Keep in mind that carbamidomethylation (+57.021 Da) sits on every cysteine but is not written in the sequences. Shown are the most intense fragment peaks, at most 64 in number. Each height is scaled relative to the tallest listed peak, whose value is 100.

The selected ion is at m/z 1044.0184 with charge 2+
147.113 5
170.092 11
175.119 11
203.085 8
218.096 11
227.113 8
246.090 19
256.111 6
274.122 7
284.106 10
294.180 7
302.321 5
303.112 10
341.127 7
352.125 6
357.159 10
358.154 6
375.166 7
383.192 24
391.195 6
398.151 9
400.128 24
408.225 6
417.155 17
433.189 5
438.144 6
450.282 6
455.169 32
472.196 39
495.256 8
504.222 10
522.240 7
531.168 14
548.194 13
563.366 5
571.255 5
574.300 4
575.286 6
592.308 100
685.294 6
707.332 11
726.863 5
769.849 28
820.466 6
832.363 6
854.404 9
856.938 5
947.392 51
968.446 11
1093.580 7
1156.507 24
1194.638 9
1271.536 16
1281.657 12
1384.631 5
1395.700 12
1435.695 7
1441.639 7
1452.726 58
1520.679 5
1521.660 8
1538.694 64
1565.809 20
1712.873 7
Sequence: MAATFIGNSTCIQELFKR
Reliability: 90%
Other possibilities: none
Elemental formula: C91H147N25O27S2
Monoisotopic mass: 2086.0340 Da
Precursor error: -5.6 ppm
Bonds covered: 13 of 17
Protein: Tubulin beta chain (QR46_4886, A0A132NM57)
Location: 363-380
Species: Giardia duodenalis
Measured neutral mass: 2086.022 Da
Annotation:
y1: 175.119
y3: 450.282
y4: 563.366
y6: 820.466
y8: 1093.580
y9: 1194.638
y10: 1281.657
y11: 1395.700
y12: 1452.726
y12++: 726.863
y13: 1565.809
y14: 1712.873
y14++: 856.938
b2: 203.085
b3: 274.122
b4: 375.166
b5: 522.240
y12-NH3: 1435.695
b3-H2O: 256.111
b4-H2O: 357.159
b5-H2O: 504.222
int AATF: 391.195
Another precursor seems to contribute: NMGGGMPGLDGMNFDPSNFK [z=2] - y1 147.113, b2 246.090, y2 294.180, b3 303.112, y3 408.225, b5 417.155, y4 495.256, b6 548.194, y5 592.308, y6 707.332, y7 854.404, y8 968.446, y10 1156.507, y11 1271.536, y13 1441.639, y14 1538.694

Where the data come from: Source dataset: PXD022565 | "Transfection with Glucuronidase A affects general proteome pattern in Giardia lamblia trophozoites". Sample source (organism): Giardia duodenalis assemblage B. Trophozoite pellets lysed in 8 M urea, reduced, alkylated, acetone precipitated, trypsin digested; 500 ng injected in triplicate on EASY-nLC 1000 C18 60 min gradient, Q Exactive HF, top-15 data-dependent acquisition. Recorded for this sample: strain: WBC6; material: trophozoites; genotype: wild type (untransfected); medium: modified TYI-S-33. The proteins had been digested by trypsin. Acquired on Q Exactive HF with HCD.